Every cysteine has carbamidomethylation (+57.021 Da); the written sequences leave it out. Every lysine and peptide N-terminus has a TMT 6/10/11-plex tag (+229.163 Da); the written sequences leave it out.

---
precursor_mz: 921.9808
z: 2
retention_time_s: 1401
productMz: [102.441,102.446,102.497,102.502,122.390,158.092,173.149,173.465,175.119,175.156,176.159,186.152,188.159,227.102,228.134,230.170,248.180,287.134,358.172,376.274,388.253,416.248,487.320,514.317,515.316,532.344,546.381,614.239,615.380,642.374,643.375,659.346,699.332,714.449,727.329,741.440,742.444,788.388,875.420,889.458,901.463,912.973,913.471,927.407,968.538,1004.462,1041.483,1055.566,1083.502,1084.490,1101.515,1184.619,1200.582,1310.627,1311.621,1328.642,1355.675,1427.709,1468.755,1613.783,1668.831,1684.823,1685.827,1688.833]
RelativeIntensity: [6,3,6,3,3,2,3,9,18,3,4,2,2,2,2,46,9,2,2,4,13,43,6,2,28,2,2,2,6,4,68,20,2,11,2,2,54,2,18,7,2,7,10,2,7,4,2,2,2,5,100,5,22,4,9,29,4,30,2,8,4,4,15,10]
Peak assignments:
* 158.092 = y1-17
* 175.119 = y1
* 227.102 = internal PE
* 228.134 = internal VQ
* 230.170 = intact tag
* 287.134 = y2-17
* 358.172 = y3-17
* 388.253 = a1
* 416.248 = b1
* 487.320 = a2
* 515.316 = b2
* 615.380 = a3
* 643.375 = b3
* 659.346 = y7
* 714.449 = a4
* 742.444 = b4
* 788.388 = y8
* 875.420 = y9
* 912.973 = prec-18^2+
* 913.471 = prec-17^2+
* 968.538 = b6
* 1004.462 = y10
* 1055.566 = b7
* 1083.502 = y11-18
* 1084.490 = y11-17
* 1101.515 = y11
* 1184.619 = b8
* 1200.582 = y12
* 1310.627 = y13-18
* 1311.621 = y13-17
* 1328.642 = y13
* 1355.675 = b11
* 1427.709 = y14
* 1468.755 = b12
* 1668.831 = b14
Leading candidate: WVQVPESEGGGLAER, very strong
Chemical formula: C78[13C]4H128N21[15N]O26
Precursor error: -0.2 ppm
Explained intensity: 82%
Cleavages seen: 11 of 14
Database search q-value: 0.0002
Protein: DUF7918 domain-containing protein (CTHT_0042800, G0SAM4)
Location: 148-162
Order not fixed by the main ion series: A13-E14

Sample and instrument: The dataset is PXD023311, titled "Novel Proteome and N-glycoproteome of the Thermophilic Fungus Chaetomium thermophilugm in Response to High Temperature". The biological source of the sample is Thermochaetoides thermophila. Sample details: strain: CGMCC 3.17990; material: mycelium; medium: CCM medium; time: 3 days growth; temperature: 30, 50 and 55 °C mixed in one TMT set; fraction: 9. The proteins were cleaved with trypsin. The instrument was Q Exactive Plus, and the fragmentation method was HCD.